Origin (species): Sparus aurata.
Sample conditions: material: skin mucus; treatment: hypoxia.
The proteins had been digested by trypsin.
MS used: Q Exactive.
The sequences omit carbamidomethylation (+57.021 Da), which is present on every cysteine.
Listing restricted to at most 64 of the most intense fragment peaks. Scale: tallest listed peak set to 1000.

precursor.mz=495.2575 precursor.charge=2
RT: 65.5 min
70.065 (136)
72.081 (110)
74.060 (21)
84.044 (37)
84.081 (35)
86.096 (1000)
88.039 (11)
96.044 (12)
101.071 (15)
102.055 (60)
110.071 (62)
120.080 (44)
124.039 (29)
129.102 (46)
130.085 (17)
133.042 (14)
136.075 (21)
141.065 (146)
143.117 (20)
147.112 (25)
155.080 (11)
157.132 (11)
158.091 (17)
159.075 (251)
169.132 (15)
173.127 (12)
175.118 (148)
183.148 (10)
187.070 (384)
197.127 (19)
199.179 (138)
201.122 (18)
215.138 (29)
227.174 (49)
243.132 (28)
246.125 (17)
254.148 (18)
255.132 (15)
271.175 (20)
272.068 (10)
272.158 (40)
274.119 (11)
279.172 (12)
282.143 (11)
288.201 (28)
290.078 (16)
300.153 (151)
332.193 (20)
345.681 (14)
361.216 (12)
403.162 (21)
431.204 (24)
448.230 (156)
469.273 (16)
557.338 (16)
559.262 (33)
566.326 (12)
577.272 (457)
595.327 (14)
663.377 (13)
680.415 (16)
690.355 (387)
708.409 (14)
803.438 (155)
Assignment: GELLECIR
Confidence: 0.99
Lower-ranked matches: none close
Modified residues: only the fixed ones; Molecular formula: C41H72N12O14S; Error: -0.7 ppm; Explained intensity: 78%; Backbone bonds with an ion: 6 of 7; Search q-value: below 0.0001; Protein: Branched-chain-amino-acid aminotransferase (BCAT2, A0A671XD21); Species: Sparus aurata; Residues the ladder does not order: G1-E2
Peaks accounted for:
70.065 (136) <?>
72.081 (110) <?>
74.060 (21) <?>
84.044 (37) <imm(E-H2O)>
84.081 (35) <?>
86.096 (1000) <imm(L/I)>
88.039 (11) <?>
96.044 (12) <?>
101.071 (15) <?>
102.055 (60) <imm(E)>
110.071 (62) <?>
120.080 (44) <?>
124.039 (29) <?>
129.102 (46) <?>
130.085 (17) <?>
133.042 (14) <imm(C(cam))>
136.075 (21) <?>
141.065 (146) <?>
143.117 (20) <?>
147.112 (25) <?>
155.080 (11) <?>
157.132 (11) <?>
158.091 (17) <y1-NH3>
159.075 (251) <a2>
169.132 (15) <?>
173.127 (12) <?>
175.118 (148) <y1>
183.148 (10) <?>
187.070 (384) <b2>
197.127 (19) <?>
199.179 (138) <int. LL-CO>
201.122 (18) <?>
215.138 (29) <int. EL-CO>
227.174 (49) <int. LL>
243.132 (28) <int. EL>
246.125 (17) <int. CI-CO>
254.148 (18) <?>
255.132 (15) <?>
271.175 (20) <y2-NH3>
272.068 (10) <int. EC-H2O>
272.158 (40) <a3>
274.119 (11) <int. CI>
279.172 (12) <?>
282.143 (11) <b3-H2O>
288.201 (28) <y2>
290.078 (16) <int. EC>
300.153 (151) <b3>
332.193 (20) <?>
345.681 (14) <y5^2+>
361.216 (12) <?>
403.162 (21) <int. LEC>
431.204 (24) <y3-NH3>
448.230 (156) <y3>
469.273 (16) <?>
557.338 (16) <?>
559.262 (33) <y4-H2O>
566.326 (12) <?>
577.272 (457) <y4>
595.327 (14) <?>
663.377 (13) <?>
680.415 (16) <?>
690.355 (387) <y5>
708.409 (14) <?>
803.438 (155) <y6>